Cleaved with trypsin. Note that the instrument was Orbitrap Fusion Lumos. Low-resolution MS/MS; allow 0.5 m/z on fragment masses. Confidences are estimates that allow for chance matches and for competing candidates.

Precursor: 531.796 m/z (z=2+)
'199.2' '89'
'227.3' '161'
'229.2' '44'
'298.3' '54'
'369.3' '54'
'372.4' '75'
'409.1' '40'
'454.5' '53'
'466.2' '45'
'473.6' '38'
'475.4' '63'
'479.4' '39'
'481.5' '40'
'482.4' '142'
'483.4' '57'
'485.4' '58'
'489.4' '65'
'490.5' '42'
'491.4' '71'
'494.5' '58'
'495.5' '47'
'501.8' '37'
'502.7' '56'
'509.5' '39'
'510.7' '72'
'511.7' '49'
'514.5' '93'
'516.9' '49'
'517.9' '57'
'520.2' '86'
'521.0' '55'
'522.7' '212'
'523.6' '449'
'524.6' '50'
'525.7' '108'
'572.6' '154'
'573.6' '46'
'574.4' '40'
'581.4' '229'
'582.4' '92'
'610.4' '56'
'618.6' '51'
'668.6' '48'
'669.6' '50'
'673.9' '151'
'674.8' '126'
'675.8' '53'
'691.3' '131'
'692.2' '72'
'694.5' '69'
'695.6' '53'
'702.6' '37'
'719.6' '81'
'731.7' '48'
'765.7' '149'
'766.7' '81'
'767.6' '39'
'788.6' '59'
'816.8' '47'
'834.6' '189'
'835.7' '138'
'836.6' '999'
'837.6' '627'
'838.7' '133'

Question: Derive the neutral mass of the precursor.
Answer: It comes to 1061.577 Da, via (m/z − 1.00728) × 2.

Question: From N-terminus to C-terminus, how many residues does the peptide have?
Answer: The peptide has 10 residues.

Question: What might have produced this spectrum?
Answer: ILAALGFDDK (prob. 99%)

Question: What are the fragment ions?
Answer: {"199.2": "a2", "227.3": "b2", "298.3": "b3", "369.3": "b4", "482.4": "b5", "483.4": "b5 isotope", "581.4": "y5", "582.4": "y5 isotope", "668.6": "b7-H2O", "694.5": "y6", "765.7": "y7", "766.7": "y7 isotope", "836.6": "y8", "837.6": "y8 isotope"}

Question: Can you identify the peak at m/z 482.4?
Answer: m/z 482.4 is b5: the first 5 residues (ILAAL), charge 1+.

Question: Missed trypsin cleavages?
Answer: None were missed.